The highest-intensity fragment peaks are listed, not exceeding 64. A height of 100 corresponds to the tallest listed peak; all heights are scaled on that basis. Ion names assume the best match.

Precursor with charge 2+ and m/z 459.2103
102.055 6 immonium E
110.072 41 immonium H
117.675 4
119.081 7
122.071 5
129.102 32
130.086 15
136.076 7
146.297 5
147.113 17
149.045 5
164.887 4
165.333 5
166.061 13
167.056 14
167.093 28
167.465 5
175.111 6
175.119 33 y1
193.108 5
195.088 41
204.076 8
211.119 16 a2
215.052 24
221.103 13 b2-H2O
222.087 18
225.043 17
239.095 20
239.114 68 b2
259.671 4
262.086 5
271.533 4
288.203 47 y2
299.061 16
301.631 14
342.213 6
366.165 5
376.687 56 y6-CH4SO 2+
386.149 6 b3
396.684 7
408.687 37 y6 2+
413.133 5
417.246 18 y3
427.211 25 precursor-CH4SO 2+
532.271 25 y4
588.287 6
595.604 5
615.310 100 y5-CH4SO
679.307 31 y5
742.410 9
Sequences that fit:
1) THM[Oxidation]DEIR - secure
Mods: oxidation on M3
Mass error: -1.3 ppm
Explained intensity: 57%
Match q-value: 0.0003
Protein: Mimecan (ogn.S, Q66KZ5)
Precursor neutral mass: 916.406 Da
Order not fixed by the main ion series: none

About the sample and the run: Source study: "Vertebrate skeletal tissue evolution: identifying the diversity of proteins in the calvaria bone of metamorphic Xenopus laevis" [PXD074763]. Sampled organism(s): Xenopus laevis. Sample conditions: material: calvaria bone (frontoparietal); time: stage NF60 (metamorphic tadpole). Digest: trypsin. Note that the data were acquired on Q Exactive HF-X with HCD fragmentation.